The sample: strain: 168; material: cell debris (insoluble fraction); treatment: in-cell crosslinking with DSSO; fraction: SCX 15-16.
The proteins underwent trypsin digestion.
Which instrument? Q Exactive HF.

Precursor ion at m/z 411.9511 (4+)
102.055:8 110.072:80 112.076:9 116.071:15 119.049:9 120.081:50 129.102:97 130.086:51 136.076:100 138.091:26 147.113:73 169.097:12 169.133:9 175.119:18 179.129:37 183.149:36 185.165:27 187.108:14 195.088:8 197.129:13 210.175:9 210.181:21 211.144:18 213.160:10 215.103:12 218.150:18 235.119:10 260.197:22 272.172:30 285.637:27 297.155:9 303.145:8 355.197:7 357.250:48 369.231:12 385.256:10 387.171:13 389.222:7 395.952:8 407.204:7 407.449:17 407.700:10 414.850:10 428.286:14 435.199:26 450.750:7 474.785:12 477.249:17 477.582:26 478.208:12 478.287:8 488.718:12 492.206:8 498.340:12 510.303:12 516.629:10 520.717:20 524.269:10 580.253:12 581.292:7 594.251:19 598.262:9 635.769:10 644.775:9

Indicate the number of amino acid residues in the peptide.
It contains 13 residues.

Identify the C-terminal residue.
It is lysine (K).

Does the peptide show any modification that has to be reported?
Yes, as follows: oxidation on M5.

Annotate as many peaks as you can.
110.072 [H immonium], 120.081 [F immonium], 129.102 [y1-H2O], 130.086 [y1-NH3], 136.076 [Y immonium], 147.113 [y1], 179.129 [y3 2+], 183.149 [int PI-CO], 195.088 [int HG], 211.144 [int PI], 260.197 [y2], 303.145 [b2-NH3], 357.250 [y3], 395.952 [prec-CH4SO 4+], 407.204 [a3], 407.449 [prec-H2O 4+], 407.700 [prec-H2O 4+ 13C], 435.199 [b3], 450.750 [y8 2+], 492.206 [b7 2+], 520.717 [b8 2+], 524.269 [y9 2+], 580.253 [b4-H2O], 594.251 [b9 2+], 598.262 [b4], 635.769 [b10-H2O 2+], 644.775 [b10 2+]

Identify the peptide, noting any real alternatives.
* YRDYM(ox)THGFTPIK [very high]

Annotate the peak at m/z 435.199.
The peak at m/z 435.199 is the ion b3, which here means the first 3 residues (YRD), charge 1+.

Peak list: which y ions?
y1, y2, y3, y8 and y9.

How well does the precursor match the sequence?
Taking 411.9514 as the calculated m/z, the error equals -0.8 ppm.

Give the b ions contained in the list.
b3, b4, b7, b8, b9 and b10.